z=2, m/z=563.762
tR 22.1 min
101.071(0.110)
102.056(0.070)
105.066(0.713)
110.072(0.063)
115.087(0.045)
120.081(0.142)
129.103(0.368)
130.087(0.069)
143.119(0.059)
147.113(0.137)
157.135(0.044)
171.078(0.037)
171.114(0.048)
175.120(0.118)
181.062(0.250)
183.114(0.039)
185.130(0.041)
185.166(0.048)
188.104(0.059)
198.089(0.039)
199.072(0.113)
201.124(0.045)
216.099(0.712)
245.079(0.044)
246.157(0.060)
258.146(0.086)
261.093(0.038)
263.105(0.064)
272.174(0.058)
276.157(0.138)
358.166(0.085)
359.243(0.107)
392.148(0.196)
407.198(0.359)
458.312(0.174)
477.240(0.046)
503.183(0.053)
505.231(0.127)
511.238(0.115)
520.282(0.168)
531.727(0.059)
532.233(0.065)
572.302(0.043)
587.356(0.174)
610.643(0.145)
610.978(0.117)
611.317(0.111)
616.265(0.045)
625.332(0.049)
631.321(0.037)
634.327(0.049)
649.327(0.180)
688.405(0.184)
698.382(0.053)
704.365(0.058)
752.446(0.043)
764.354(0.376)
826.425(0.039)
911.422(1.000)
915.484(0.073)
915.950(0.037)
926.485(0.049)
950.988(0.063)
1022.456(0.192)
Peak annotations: 147.113 y1 | 276.157 y2 | 407.198 y3 | 520.282 y4 | 649.327 y5 | 764.354 y6 | 911.422 y7 | 216.099 b2 | 129.103 y1-H2O | 130.087 y1-NH3 | 258.146 y2-H2O | 631.321 y5-H2O | 1022.456 y8-NH3 | 511.238 y8-H2O²⁺ | 198.089 b2-H2O | 199.072 b2-NH3 | 188.104 a2 | 245.079 internal-DE | 261.093 internal-ME | 263.105 internal-FD | 358.166 internal-DEI | 392.148 internal-FDE | 505.231 internal-FDEI | 101.071 imm. Q | 102.056 imm. E | 120.081 imm. F
Top hit: SQFDEIMEK
ID confidence: near certain
Chemical formula: C48H75N11O18S
Intensity explained: 59%
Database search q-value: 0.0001
Organism: Acididesulfobacillus acetoxydans
Precursor neutral mass: 1125.509 Da
Order taken from the database: S1-Q2
Probable co-eluting peptide: AAIKNAEIDKRQDFNDAQVTEVLAR, charge 5, m/z 563.90; its peaks: 175.120 y1 | 246.157 y2 | 359.243 y3 | 458.312 y4 | 587.356 y5 | 688.405 y6 | 698.382 b7

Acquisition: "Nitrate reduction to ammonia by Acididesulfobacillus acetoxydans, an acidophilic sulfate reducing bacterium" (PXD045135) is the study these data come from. The sample comes from Acididesulfobacillus acetoxydans. The sample: strain: DSM 29876; material: cells; medium: anoxic basal medium with glycerol and yeast extract; time: mid-exponential phase; treatment: sulfate as electron acceptor (20 mM sulfate). The protein sample was treated with trypsin for digestion. Instrument: Orbitrap Exploris 480 (fragmentation by HCD).